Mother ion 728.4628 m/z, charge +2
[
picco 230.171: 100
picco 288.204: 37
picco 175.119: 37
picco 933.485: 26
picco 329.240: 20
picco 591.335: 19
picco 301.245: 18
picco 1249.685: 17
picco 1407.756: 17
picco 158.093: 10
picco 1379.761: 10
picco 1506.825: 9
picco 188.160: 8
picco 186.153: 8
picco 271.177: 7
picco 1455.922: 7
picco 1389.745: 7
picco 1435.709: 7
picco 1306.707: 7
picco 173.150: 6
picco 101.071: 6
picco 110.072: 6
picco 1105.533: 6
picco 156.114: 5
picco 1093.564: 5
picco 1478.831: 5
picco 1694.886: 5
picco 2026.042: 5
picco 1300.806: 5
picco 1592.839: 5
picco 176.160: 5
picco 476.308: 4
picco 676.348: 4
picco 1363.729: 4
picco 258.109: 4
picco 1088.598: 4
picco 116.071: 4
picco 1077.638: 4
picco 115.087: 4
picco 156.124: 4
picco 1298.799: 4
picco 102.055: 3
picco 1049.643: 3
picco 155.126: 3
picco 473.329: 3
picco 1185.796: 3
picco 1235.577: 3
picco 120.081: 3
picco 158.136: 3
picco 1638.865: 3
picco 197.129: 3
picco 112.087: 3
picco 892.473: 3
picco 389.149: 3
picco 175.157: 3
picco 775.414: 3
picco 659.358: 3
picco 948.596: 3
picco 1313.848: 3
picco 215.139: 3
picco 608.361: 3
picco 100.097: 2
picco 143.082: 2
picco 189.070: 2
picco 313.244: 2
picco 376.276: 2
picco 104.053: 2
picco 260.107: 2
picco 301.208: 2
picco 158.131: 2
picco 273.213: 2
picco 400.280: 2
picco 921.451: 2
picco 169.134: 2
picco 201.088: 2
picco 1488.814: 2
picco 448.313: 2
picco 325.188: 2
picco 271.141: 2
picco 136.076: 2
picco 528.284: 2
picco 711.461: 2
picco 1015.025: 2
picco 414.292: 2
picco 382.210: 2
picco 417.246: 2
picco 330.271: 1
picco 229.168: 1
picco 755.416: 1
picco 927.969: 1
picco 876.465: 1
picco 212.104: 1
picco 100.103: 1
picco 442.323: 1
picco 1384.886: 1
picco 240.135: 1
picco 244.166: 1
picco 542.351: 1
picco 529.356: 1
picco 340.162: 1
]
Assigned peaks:
- 101.071: immonium Q
- 112.087: immonium R-17
- 115.087: a2
- 143.082: b2
- 158.093: y1-17
- 175.119: y1
- 230.171: cleaved tag
- 271.141: b3
- 271.177: y2-17
- 288.204: y2
- 340.162: b4-18
- 1185.796: y8
- 1313.848: y9
- 1384.886: y10
- 1455.922: precursor
Candidate peptides:
1) AAQSLLNK[+229.1629]LIR, highly likely, 95%
PTMs: a TMT 6/10/11-plex tag on K8
Formula: C62[13C]4H119N18[15N]O17
Theoretical neutral mass: 1454.9136 Da
Precursor mass error: -1.7 ppm
Intensity explained: 37%
Cleavages seen: 5 of 10
Order not fixed by the main ion series: S4-L9

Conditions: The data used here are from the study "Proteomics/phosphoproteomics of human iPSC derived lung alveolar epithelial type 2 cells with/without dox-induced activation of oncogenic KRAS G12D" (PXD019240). Source organism: Homo sapiens. Experimental condition: strain: iPSC line with NKX2-1 GFP and SFTPC tdTomato reporters; material: iPSC-derived alveolar epithelial type 2 cells; genotype: doxycycline-inducible KRAS G12D in AAVS1; extract: whole proteome; tmt mix: doxycycline vs vehicle. Proteins were digested with trypsin. Which instrument? Q Exactive HF-X. Peaks come from MaxQuant's processed lists, in which most multiply charged fragments are given as 1+.